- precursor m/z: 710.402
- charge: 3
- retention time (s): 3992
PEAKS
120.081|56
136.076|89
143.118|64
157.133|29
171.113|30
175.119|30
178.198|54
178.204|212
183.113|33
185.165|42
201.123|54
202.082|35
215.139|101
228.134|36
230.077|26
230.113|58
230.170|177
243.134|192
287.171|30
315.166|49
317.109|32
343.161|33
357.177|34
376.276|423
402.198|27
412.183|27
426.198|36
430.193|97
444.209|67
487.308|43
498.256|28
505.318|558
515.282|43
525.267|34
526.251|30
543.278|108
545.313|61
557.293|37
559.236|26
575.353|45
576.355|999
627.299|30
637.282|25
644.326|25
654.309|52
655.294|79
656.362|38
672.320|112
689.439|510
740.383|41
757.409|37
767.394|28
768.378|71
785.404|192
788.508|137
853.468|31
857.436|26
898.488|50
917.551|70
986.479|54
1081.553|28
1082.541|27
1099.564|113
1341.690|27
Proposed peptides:
#1 LELSDNIISGGLEVLAEK(+229.16) [99%]
Formula: C91[13C]4H162N21[15N]O32
Theoretical neutral mass: 2128.1830 Da
Intensity explained: 76%
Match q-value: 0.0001
From protein: Acidic leucine-rich nuclear phosphoprotein 32 family member E (Anp32e, P97822)
Residues: 69-86
Organism: Mus musculus
Ions assigned: y1 376.276; y2 505.318; y3 576.355; y4 689.439; y5 788.508; y6 917.551; b2 243.134; b6 672.320; b7 785.404; b8 898.488; b11 1099.564; b13 1341.690; y2-H2O 487.308; b6-H2O 654.309; b6-NH3 655.294; b7-H2O 767.394; b7-NH3 768.378; b11-H2O 1081.553; b11-NH3 1082.541; a2 215.139; a6 644.326; a7 757.409; internal GL-CO 143.118; internal GL 171.113; internal LS-H2O 183.113; internal LS 201.123; internal SGG 202.082; internal NI 228.134; internal DN 230.077; internal ISGG 315.166; internal SDN 317.109; internal DNI 343.161; internal GGLE 357.177; internal LSDN 430.193; tag ion 230.170

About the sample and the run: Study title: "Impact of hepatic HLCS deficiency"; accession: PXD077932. The origin of the sample is Mus musculus. The sample: run type: fraction series; material: liver; genotype: Hlcs floxed; time: 24 h fasted; tmt mix: eGFP-injected control and iCre-injected Hlcs liver knockout; fraction: 1. enzyme=trypsin. Setup: Orbitrap Fusion Lumos, HCD.